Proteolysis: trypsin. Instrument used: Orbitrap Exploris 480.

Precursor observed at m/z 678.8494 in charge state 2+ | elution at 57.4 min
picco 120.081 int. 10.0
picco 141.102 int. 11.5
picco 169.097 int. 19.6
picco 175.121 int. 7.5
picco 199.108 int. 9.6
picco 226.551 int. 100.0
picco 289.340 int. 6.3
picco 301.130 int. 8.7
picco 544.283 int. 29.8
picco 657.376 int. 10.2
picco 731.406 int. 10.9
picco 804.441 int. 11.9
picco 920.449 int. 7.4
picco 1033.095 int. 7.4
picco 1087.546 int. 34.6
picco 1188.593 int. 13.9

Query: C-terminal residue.
Arginine, R.

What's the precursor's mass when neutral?
1355.684 Da, where the mass equals 2 times (m/z − 1.00728).

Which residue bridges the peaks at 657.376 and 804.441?
The peaks are 147.065 apart, matching phenylalanine (F) with residue mass 147.068.

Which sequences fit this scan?
APTPADFLGSPQR [near certain]

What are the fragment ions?
120.08: imm(F); 141.10: a2; 169.10: b2; 175.12: y1; 199.11: internal-PT; 544.28: y5; 657.38: y6; 804.44: y7; 1087.55: y10; 1188.59: y11

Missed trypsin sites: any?
None.

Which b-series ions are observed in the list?
b2.

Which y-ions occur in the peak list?
y1, y5, y6, y7, y10 and y11.